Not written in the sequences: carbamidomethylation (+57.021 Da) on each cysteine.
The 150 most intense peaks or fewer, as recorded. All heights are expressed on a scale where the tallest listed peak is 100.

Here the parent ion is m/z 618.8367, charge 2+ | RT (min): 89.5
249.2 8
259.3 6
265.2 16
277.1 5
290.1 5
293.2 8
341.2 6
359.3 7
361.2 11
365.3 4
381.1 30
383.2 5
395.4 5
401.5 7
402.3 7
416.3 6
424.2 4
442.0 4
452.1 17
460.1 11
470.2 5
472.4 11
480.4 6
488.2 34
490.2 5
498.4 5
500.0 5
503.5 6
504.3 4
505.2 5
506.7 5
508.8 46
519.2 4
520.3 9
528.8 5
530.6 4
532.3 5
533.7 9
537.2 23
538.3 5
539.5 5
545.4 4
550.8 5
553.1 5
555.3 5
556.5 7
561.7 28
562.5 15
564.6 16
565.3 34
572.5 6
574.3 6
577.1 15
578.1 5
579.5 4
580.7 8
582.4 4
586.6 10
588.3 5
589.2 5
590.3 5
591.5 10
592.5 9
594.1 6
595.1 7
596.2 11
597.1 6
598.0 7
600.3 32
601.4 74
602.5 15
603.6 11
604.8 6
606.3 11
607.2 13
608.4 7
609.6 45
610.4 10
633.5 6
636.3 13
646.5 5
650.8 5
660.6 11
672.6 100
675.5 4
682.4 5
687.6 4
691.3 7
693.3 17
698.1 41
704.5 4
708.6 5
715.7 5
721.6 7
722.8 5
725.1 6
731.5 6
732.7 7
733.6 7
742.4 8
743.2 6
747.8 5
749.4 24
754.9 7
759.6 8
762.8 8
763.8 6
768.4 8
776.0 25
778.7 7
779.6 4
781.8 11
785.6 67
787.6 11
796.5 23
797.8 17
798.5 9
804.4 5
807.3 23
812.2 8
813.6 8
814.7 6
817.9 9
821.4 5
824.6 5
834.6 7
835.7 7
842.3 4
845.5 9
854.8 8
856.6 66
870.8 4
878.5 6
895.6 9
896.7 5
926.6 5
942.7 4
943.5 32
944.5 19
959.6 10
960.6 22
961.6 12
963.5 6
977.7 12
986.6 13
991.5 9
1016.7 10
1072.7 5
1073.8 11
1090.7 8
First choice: YGCALAIEVLK 99%
Modifications: only the fixed ones | Molecular formula: C56H93N13O16S | Bonds covered: 10 of 10 | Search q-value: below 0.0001 | From protein: Glutamyl-aminopeptidase (NWMN_2354, A0A0H3KEZ7) | Order not shown by the fragments: none
Ion assignments: y3 (359.3) | y4 (488.2) | y5 (601.4) | y6 (672.6) | y7 (785.6) | y8 (856.6) | y9 (1016.7) | y9²⁺ (508.8) | y10 (1073.8) | b3 (381.1) | b4 (452.1) | b5 (565.3) | b6 (636.3) | b7 (749.4) | b8 (878.5) | b9 (977.7) | b10 (1090.7) | a4 (424.2) | prec-H2O²⁺ (609.6) | y5 iso1 (602.5)

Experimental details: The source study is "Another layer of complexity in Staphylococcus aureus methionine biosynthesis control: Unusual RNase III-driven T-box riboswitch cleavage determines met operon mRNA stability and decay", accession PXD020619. Sample: Staphylococcus aureus subsp. aureus str. Newman. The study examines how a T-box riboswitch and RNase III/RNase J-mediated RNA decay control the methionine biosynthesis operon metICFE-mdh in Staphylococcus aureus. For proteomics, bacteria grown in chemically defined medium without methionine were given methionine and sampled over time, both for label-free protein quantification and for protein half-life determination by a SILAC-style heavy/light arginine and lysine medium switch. Proteins were cut into peptides with trypsin. Fragmentation by CID. Fragment masses are of low resolution, good to about 0.5 m/z.